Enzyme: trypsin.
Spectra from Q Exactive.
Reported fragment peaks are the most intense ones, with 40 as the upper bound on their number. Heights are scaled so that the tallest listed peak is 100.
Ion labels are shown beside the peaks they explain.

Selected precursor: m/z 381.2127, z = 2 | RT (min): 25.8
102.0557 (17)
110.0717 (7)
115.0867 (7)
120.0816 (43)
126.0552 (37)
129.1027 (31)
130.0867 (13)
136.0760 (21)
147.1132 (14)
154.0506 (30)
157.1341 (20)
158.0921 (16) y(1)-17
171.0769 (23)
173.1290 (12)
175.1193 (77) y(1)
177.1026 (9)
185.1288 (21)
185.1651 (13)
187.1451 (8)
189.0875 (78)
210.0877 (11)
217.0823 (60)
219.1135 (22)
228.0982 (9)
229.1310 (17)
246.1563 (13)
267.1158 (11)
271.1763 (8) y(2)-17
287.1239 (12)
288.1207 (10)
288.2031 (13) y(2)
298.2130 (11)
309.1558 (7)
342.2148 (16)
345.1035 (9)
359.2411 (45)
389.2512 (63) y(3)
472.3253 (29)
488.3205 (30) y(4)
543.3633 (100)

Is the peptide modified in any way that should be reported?
No reportable modification.

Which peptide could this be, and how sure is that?
DGTVTLR, fairly confident